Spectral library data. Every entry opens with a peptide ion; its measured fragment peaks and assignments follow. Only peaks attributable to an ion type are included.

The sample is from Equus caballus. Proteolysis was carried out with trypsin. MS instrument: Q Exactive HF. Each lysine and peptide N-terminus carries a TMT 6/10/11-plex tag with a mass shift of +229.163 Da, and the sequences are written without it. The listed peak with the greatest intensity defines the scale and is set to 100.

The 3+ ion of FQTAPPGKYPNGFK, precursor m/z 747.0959
120.081 5 Imm-F
136.076 6 Imm-Y
230.170 100 whole tag
349.243 12 a1
376.275 22 y1
377.238 23 b1
477.302 4 a2
505.297 22 b2
523.344 5 y2
578.350 10 a3
580.366 12 y3
588.337 4 b3-H2O
606.344 34 b3
609.392 7 int. PPGK
643.387 22 b8++
649.387 13 a4
659.372 8 b4-H2O
677.381 54 b4
684.906 4 y8++
694.411 7 y4
724.918 14 b9++
733.431 15 y9++
741.425 7 precursor-NH3+++
772.455 9 int. PPGKY
774.434 6 b5
781.958 62 y10++
791.461 53 y5
817.476 11 y11++
868.000 3 y12++
954.525 15 y6
1465.857 10 y9
1562.909 10 y10
Confidence: 0.99

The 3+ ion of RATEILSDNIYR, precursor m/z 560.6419
112.087 11 Imm-R-NH3
136.076 55 Imm-Y
158.092 17 y1-NH3
175.119 78 y1
193.639 10 b1++
230.077 9 int. DN
230.170 58 whole tag
317.109 12 int. SDN
321.155 23 y2-NH3
338.182 17 y2
344.203 100 b4++
400.744 26 b5++
430.193 13 int. LSDN
451.267 10 y3
457.286 23 b6++
500.802 9 b7++
541.329 18 b3-NH3
548.282 10 y4-NH3
554.644 11 precursor-H2O+++
558.316 80 b8++
565.309 61 y4
606.827 9 b9-NH3++
615.338 60 b9++
659.404 10 a4
670.371 56 b4-NH3
680.336 24 y5
687.398 37 b4
767.368 86 y6
783.456 23 b5-NH3
800.482 20 b5
880.452 45 y7
993.537 14 y8
1115.622 11 b8
1229.669 13 b9
Confidence: 0.99